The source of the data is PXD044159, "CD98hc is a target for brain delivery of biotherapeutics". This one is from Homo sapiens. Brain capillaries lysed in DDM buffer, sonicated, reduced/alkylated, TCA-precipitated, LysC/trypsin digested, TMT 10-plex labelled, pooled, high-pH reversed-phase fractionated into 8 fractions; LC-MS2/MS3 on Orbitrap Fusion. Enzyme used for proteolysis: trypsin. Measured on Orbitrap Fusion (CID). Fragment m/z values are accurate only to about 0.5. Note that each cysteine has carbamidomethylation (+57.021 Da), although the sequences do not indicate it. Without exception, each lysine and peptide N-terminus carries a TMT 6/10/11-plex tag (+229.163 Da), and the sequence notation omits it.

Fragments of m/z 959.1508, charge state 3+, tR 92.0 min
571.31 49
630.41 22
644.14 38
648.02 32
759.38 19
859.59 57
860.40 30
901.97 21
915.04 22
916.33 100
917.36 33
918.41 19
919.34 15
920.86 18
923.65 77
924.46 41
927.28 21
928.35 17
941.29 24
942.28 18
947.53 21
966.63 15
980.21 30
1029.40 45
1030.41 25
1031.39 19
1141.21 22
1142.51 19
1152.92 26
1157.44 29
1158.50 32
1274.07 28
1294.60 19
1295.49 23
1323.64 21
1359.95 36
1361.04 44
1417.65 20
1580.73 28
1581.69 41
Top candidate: VLESTPNNGYLYHQIGCCYK at M+1, highly likely
Mods: only the fixed ones; Elemental formula: C122[13C]8H198N30[15N]2O37S2; Share of listed intensity explained: 51%; Bonds covered: 8 of 19; From protein: Interferon-induced protein with tetratricopeptide repeats 3 (IFIT3, O14879); Location: 267-286; Taxon: Homo sapiens; Neutral mass: 2874.431 Da (M+1 peak); Order not fixed by the main ion series: L2-E3, S4-T5, P6-L11, G16-K20
Ions assigned: y5 = 916.33 | b14 2+ = 923.65 | b13 2+ = 859.59 | b3 = 571.31 | y6 = 1029.40 | y5 iso1 = 917.36 | y8 2+ = 648.02 | b15 2+ = 980.21 | y7 = 1157.44 | b12 = 1580.73 | y19 2+ = 1274.07 | y17 2+ = 1152.92 | y6 iso1 = 1030.41 | b11 = 1417.65 | y8 = 1294.60 | b5 = 759.38